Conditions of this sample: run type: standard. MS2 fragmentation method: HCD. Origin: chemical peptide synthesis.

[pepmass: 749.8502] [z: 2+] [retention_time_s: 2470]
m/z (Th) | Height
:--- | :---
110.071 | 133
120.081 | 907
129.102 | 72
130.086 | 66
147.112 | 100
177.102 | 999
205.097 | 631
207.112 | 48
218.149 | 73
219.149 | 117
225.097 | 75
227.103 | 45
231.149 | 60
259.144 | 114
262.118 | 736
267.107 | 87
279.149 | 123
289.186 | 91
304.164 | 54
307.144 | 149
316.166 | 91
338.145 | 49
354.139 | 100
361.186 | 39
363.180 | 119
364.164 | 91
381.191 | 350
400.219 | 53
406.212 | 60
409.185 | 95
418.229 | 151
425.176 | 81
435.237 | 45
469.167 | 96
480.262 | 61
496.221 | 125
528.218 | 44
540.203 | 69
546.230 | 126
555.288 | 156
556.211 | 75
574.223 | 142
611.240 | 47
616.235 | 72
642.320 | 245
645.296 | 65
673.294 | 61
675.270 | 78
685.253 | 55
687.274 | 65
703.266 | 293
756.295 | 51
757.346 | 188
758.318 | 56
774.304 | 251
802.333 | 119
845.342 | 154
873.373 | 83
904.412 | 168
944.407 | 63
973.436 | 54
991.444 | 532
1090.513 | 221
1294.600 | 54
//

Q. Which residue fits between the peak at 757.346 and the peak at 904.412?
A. The gap is 147.066, which matches phenylalanine (F), residue mass 147.068.

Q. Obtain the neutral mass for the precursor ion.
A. Evaluating 2 × (m/z − 1.00728) gives 1497.686 Da.

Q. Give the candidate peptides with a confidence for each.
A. GFGFVSFDSHEAAK [0.99]

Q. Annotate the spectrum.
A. 110.071 H immonium, 120.081 F immonium, 129.102 y1-H2O, 130.086 y1-NH3, 147.112 y1, 177.102 a2, 205.097 b2, 218.149 y2, 225.097 internal SH, 262.118 b3, 267.107 internal HE, 289.186 y3, 304.164 internal GFV, 338.145 internal HEA, 354.139 internal SHE, 381.191 a4, 400.219 y4-H2O, 409.185 b4, 418.229 y4, 425.176 internal SHEA, 469.167 internal DSHE, 496.221 y9++, 555.288 y5, 642.320 y6, 757.346 y7, 904.412 y8, 944.407 b9, 973.436 y9-H2O, 991.444 y9, 1090.513 y10, 1294.600 y12

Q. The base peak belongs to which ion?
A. mz=177.102; ion=a2; description=the first 2 residues (GF), charge 1+, minus CO

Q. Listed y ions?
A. y1, y2, y3, y4, y5, y6, y7, y8, y9, y10 and y12.

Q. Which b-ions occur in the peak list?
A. b2, b3, b4 and b9.